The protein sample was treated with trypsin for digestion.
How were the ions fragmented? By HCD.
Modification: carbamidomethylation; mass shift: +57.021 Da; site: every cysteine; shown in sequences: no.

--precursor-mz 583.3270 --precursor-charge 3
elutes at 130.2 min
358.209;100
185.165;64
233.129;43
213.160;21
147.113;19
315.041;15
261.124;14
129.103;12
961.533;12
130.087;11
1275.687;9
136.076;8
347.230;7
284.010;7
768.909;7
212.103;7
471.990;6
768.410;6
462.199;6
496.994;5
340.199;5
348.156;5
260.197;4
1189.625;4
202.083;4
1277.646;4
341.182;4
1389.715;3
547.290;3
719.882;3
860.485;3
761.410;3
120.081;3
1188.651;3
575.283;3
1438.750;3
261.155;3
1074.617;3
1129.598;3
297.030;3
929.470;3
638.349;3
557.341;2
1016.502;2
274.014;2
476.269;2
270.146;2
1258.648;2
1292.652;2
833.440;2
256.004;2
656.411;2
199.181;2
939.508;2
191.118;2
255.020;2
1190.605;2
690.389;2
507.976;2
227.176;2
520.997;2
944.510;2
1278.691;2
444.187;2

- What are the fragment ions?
  y1 147.11
y2 260.20
y3 347.23
y4 476.27
y6 761.41
y7 860.49
y8 961.53
y9 1074.62
y10 1188.65
y11 1275.69
y11++ 638.35
y12 1438.75
y12++ 719.88
y13++ 768.41
b2 213.16
y1-H2O 129.10
y1-NH3 130.09
y8-NH3 944.51
a2 185.17
int. PYS 348.16
int. PYSN 462.20
int. PYSNI 575.28
imm(Y) 136.08
y13++ M+1 768.91

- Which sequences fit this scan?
  VLPYSNITVREESLK (0.99)

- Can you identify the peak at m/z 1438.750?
  m/z: 1438.750 | Ion: y12 | Description: the last 12 residues (YSNITVREESLK), charge 1+

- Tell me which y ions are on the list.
  y1, y2, y3, y4, y6, y7, y8, y9, y10, y11, y12 and y13.

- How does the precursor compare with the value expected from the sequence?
  The expected m/z is 583.3245, making the error +4.3 ppm.

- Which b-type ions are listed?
  b2.